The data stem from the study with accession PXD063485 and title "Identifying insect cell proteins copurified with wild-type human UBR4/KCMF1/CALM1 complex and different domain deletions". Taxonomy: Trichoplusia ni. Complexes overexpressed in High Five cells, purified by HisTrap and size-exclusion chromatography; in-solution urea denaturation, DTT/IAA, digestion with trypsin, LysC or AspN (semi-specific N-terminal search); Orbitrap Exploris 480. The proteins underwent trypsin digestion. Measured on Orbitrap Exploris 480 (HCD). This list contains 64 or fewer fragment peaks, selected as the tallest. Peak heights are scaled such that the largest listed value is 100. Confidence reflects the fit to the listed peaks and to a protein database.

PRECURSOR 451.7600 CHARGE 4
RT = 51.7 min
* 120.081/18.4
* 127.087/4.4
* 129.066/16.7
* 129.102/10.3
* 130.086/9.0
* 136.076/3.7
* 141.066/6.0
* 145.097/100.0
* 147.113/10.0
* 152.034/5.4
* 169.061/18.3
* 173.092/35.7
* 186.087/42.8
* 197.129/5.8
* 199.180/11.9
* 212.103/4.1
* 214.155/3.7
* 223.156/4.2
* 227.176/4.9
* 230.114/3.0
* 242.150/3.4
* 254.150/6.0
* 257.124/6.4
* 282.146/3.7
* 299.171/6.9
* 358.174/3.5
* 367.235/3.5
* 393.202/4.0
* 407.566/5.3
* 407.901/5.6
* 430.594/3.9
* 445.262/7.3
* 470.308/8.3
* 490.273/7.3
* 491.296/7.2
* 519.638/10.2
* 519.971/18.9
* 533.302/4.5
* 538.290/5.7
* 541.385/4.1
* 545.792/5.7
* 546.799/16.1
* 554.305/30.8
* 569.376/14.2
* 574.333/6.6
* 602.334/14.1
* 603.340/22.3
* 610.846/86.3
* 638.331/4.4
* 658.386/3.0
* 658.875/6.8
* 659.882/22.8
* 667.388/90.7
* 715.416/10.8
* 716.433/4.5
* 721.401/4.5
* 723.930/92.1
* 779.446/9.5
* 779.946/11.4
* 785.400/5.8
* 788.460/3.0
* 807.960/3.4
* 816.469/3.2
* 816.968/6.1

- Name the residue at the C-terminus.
  The residue is lysine (K).

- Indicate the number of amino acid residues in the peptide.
  16 residues long.

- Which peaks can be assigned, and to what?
  120.081 [Imm-F], 129.066 [AG internal], 129.102 [y_1-H2O+], 130.086 [y_1-NH3+], 145.097 [a_2+], 147.113 [y_1+], 173.092 [b_2+], 186.087 [GQ internal], 199.180 [LL-CO internal], 212.103 [b_3-H2O+], 214.155 [QL-CO internal], 227.176 [LL internal], 230.114 [b_3+], 242.150 [QL internal], 257.124 [AGQ internal], 299.171 [GQL internal], 358.174 [b_4+], 407.566 [y_10+++], 407.901 [y_10+++ iso1], 445.262 [y_11+++], 490.273 [y_8++], 533.302 [b_10-NH3++], 545.792 [y_9-NH3++], 554.305 [y_9++], 602.334 [y_10-NH3++], 610.846 [y_10++], 658.386 [y_11-H2O++], 658.875 [y_11-NH3++], 667.388 [y_11++], 715.416 [y_12-NH3++], 723.930 [y_12++], 779.446 [y_13-NH3++], 779.946 [y_13-NH3++ iso1], 807.960 [y_14-NH3++], 816.469 [y_14++], 816.968 [y_14++ iso1]

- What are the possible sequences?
  TAGQLLLQTRGSRFQK
Probability correct: 99%
Other possibilities: none

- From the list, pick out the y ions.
  y1, y8, y9, y10, y11, y12 and y14.

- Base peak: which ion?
  The peak at m/z 145.097 belongs to a_2+, i.e. the first 2 residues (TA), charge 1+, minus CO.